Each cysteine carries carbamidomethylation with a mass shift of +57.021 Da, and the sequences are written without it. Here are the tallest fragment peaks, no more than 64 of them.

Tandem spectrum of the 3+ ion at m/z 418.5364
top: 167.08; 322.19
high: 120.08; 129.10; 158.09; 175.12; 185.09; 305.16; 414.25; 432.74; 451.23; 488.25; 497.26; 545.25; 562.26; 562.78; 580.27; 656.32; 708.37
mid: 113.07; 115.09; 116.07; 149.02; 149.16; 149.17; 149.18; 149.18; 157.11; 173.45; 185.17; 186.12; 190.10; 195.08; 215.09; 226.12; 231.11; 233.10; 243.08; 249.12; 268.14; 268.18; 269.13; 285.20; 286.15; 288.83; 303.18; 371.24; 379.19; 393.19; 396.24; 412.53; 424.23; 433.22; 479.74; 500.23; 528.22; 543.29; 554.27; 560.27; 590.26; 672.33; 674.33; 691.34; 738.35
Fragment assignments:
ion	m/z
F immonium	120.08
y1-H2O	157.11
y1-NH3	158.09
y1	175.12
y3(2+)	226.12
a2	233.10
b2-H2O	243.08
int ER-H2O	268.14
int RK	285.20
int ER	286.15
y6(3+)	288.83
y2-NH3	305.16
y2	322.19
b6-H2O(2+)	393.19
int ERK-H2O	396.24
precursor-H2O(3+)	412.53
int ERK	414.25
y6-NH3(2+)	424.23
y6(2+)	432.74
y3-H2O	433.22
y3	451.23
y7-H2O(2+)	488.25
y7(2+)	497.26
b4-H2O	528.22
int ERKE	543.29
y8-NH3(2+)	554.27
y4-H2O	562.26
y8(2+)	562.78
y4	580.27
b5-H2O	656.32
b5	674.33
y5-NH3	691.34
y5	708.37
ID: EMERKEEFR, firm, 99%
Modified residues: none
Monoisotopic mass: 1252.5870 Da
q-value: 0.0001
Source protein: Adhesion protein FadA (HMPREF0397_2093, D5RFV8)
Residues: 3-11
Taxon: Fusobacterium nucleatum

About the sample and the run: Derived from Fusobacterium nucleatum subsp. nucleatum ATCC 23726. Experimental condition: strain: ATCC 23726; material: cells; genome: NZ_CP028109.1. Cleavage enzyme: trypsin. The instrument in this experiment was Orbitrap Fusion; ions were fragmented by HCD.